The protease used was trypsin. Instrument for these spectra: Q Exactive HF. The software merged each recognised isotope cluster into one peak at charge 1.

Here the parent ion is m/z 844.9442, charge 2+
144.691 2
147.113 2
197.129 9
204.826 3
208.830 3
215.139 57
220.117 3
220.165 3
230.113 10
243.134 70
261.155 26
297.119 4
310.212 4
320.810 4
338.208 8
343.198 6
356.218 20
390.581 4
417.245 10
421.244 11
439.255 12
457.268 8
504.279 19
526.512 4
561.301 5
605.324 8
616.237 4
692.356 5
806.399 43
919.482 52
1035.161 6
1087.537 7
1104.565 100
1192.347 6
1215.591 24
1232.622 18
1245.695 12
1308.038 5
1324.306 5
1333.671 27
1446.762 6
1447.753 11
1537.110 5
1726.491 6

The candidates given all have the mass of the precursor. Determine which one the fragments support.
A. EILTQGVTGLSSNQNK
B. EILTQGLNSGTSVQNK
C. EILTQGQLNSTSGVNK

The answer is C. For the b and y ions, the match counts are 9 for A, 9 for B and 15 for C.

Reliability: very high, 99%
Fragment assignments: {"y1+": 147.113, "a2+": 215.139, "int. TQ": 230.113, "b2+": 243.134, "y2+": 261.155, "b3-H2O+": 338.208, "y3-NH3+": 343.198, "b3+": 356.218, "y4+": 417.245, "b4-H2O+": 439.255, "b4+": 457.268, "y5+": 504.279, "y6+": 605.324, "y7+": 692.356, "y8+": 806.399, "y9+": 919.482, "y11-NH3+": 1087.537, "y11+": 1104.565, "y12-NH3+": 1215.591, "y12+": 1232.622, "y13+": 1333.671, "y14+": 1446.762}